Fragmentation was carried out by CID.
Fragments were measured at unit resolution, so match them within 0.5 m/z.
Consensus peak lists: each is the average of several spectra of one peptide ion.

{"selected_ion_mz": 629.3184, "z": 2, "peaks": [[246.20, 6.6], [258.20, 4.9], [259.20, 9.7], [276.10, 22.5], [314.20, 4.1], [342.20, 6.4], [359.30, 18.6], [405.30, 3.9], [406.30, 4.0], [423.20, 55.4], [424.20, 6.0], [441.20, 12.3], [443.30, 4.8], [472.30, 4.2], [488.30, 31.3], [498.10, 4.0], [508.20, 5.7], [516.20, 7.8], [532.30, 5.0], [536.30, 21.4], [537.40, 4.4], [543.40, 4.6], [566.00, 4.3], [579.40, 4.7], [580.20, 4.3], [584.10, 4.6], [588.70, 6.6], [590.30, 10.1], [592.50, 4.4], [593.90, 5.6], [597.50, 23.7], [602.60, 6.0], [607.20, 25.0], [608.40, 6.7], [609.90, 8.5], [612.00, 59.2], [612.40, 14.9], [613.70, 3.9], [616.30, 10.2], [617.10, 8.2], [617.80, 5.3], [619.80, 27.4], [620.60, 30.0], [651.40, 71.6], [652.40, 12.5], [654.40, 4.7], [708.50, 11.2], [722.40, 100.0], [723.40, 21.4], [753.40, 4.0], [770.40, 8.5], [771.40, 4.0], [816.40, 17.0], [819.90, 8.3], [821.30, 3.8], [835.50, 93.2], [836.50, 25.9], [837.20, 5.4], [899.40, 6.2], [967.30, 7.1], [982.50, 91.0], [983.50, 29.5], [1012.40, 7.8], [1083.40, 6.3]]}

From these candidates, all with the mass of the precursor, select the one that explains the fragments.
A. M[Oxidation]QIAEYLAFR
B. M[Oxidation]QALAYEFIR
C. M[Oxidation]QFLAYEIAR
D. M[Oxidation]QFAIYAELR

Final answer: C, M[Oxidation]QFLAYEIAR. Compare the matched b and y ions: 3 for A, 3 for B, 15 for C and 9 for D.

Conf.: 0.99
Annotated peaks:
246.20 → y2
258.20 → b2-18
259.20 → b2-17
276.10 → b2
342.20 → y3-17
359.30 → y3
405.30 → b3-18
406.30 → b3-17
423.20 → b3
424.20 → b3 isotope
488.30 → y4
508.20 → a4
536.30 → b4
537.40 → b4 isotope
590.30 → b5-17
607.20 → b5
620.60 → prec-18^2
651.40 → y5
652.40 → y5 isotope
722.40 → y6
723.40 → y6 isotope
753.40 → b6-17
770.40 → b6
771.40 → b6 isotope
835.50 → y7
836.50 → y7 isotope
899.40 → b7
982.50 → y8
983.50 → y8 isotope
1012.40 → b8
1083.40 → b9